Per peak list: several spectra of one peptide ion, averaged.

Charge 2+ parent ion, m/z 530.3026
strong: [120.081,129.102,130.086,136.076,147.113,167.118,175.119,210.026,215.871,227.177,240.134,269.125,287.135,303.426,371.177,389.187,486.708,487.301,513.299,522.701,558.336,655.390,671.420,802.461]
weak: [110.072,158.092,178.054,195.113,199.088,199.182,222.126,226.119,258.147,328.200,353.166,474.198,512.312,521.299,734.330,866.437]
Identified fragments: [(175.119, "y1"), (487.301, "y4"), (558.336, "y5"), (671.420, "y6"), (802.461, "y7"), (258.147, "b2"), (389.187, "b3"), (158.092, "y1-NH3"), (240.134, "b2-H2O"), (371.177, "b3-H2O"), (521.299, "precursor-H2O++")]
Top hit: EKMIAALQR
How sure: 0.99
Next best: none found
Modifications: none
Theoretical neutral mass: 1058.5906 Da
Organism: Escherichia coli
Stretches of unproven order: E1-K2, A6-Q8

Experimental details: The sample derives from Escherichia coli. Fragmentation mode: HCD.